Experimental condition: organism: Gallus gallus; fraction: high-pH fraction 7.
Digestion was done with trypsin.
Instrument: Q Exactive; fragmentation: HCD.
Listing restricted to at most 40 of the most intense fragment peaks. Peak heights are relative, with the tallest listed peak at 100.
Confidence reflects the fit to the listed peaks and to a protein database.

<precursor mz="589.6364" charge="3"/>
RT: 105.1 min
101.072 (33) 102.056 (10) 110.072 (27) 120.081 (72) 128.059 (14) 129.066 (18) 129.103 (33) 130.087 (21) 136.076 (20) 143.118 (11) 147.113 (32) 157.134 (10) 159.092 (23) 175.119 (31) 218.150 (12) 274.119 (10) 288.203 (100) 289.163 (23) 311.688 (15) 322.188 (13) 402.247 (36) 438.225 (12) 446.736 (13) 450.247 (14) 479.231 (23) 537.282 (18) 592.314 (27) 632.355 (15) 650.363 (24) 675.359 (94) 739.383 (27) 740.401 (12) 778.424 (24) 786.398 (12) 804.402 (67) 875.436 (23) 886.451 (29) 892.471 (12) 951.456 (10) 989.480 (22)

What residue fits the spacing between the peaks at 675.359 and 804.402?
Gap 129.043: glutamate (E), residue mass 129.043.

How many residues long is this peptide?
It contains 15 residues.

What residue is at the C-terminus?
R, arginine.

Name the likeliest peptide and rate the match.
1) ALHQSLQNAESWINR (99%)

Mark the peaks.
y1 at 175.119, y2 at 289.163, y3 at 402.247, y5 at 675.359, y6 at 804.402, y7 at 875.436, y7++ at 438.225, y8 at 989.480, b3 at 322.188, b4 at 450.247, b5 at 537.282, b6 at 650.363, b7 at 778.424, b8 at 892.471, b8++ at 446.736, y6-H2O at 786.398, b6-H2O at 632.355, a2 at 157.134, int. SW at 274.119, Imm-Q at 101.072, Imm-E at 102.056, Imm-H at 110.072, Imm-W at 159.092

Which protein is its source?
Disco interacting B (DIP2B, A0A3Q2U035, Gallus gallus), residues 163 to 177.

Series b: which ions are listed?
b3, b4, b5, b6, b7 and b8.

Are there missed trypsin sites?
None present.